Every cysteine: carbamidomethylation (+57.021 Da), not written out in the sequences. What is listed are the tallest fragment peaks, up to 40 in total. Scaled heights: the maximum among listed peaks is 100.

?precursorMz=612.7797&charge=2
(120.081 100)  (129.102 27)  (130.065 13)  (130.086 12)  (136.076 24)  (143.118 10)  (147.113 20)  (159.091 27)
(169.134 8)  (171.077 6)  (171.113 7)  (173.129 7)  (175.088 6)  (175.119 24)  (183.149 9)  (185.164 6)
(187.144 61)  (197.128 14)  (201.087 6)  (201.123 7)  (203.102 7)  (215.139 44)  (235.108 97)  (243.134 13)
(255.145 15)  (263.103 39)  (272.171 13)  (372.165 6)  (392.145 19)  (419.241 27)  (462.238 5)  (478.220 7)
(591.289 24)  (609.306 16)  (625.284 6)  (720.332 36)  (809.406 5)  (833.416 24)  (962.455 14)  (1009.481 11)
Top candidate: DFEIEGDFPR
How sure: 99%
Mods: none | Monoisotopic mass: 1223.5459 Da | Intensity explained: 59% | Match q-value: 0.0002 | Observed mass: 1223.545 Da | Residues whose order the peaks leave open: D1-F2, G6-D7
Peak assignments:
175.119: y1
272.171: y2
419.241: y3
591.289: y5
720.332: y6
833.416: y7
962.455: y8
263.103: b2
392.145: b3
255.145: y2-NH3
235.108: a2
215.139: EI-CO internal
243.134: EI internal
120.081: F immonium

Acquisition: Proteins were proteolysed with trypsin. The peptide ions were fragmented by HCD; the mass spectrometer was Q Exactive HF.